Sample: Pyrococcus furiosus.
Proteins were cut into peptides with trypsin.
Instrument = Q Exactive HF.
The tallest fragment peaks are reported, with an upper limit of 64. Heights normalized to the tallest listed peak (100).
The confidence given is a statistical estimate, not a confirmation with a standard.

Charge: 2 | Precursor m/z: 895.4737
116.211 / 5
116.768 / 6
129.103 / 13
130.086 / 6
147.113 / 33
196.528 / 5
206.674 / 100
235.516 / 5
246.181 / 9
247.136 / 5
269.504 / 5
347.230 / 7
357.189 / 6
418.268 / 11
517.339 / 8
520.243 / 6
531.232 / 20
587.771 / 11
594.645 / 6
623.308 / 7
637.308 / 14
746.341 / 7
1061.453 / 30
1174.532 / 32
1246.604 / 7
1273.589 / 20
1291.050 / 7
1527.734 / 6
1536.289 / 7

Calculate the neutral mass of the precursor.
The m/z less the proton mass (1.00728), all multiplied by 2, is 1788.933 Da.

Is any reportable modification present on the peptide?
None to report.

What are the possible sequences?
AREYPEEGELVVATVK
Certainty: confident

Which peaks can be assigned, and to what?
147.113 is y1+, 1174.532 is b10+, 1061.453 is b9+, 531.232 is b9++, 1273.589 is b11+, 637.308 is b11++, 129.103 is y1-H2O+, 418.268 is y4+, 587.771 is b10++, 246.181 is y2+, 517.339 is y5+, 746.341 is b6+, 347.230 is y3+, 130.086 is y1-NH3+, 1527.734 is b14-NH3+, 357.189 is b3+

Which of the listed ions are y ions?
y1, y2, y3, y4 and y5.

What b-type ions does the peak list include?
b3, b6, b9, b10 and b11.

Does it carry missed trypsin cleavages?
1, after R2.